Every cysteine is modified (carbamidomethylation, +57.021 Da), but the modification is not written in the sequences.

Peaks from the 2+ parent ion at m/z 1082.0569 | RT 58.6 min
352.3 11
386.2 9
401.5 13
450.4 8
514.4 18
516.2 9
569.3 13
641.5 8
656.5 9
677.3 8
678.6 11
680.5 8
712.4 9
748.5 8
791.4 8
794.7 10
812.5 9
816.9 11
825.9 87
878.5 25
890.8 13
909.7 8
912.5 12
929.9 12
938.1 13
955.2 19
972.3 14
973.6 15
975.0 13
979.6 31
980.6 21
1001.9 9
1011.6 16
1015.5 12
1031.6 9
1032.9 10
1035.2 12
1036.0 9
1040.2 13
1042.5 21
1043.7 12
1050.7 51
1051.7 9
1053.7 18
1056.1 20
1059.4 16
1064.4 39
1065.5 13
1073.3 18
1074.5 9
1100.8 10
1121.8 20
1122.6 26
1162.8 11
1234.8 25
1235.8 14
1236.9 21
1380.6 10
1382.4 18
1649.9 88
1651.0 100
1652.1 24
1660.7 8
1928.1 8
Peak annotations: {"401.5": "y3 +PER", "791.4": "y6 +LYN", "878.5": "y7 +S", "979.6": "y8 +T", "1050.7": "y9 +A", "1121.8": "y10 +A", "1234.8": "y11 +I", "748.5": "y13^2+ +NF", "1649.9": "y15 +PG", "825.9": "y15^2+", "1032.9": "y19^2+", "514.4": "b5", "1042.5": "b10", "912.5": "b9-17", "1073.3": "p-18^2+", "980.6": "y8 13C", "1043.7": "b10 13C", "1051.7": "y9 13C", "1235.8": "y11 13C", "1651.0": "y15 13C"}
Match: VSVVEPGNFIAATSLYNPER, high, 99%
Molecular formula: C97H151N25O31
Precursor mass error: -0.7 ppm
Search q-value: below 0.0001
Protein match: D-beta-hydroxybutyrate dehydrogenase, mitochondrial (BDH1, A0A8P0TKP9)
Observed mass: 2162.099 Da
Order not shown by the fragments: S2-E5, P6-G7, N8-F9, L15-N17, P18-R20

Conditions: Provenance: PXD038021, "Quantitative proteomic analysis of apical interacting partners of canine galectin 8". The sample originates from Canis lupus familiaris. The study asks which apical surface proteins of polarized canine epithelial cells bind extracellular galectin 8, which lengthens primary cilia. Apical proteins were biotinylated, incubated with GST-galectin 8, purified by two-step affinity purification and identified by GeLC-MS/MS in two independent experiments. Recorded for this sample: treatment: GST-galectin 8 pull-down; extract: apical biotinylation and two-step affinity purification. The peptides result from digestion with trypsin. Instrument used: LTQ Orbitrap Elite. Fragmentation used: CID. Fragment tolerance: 0.5 m/z.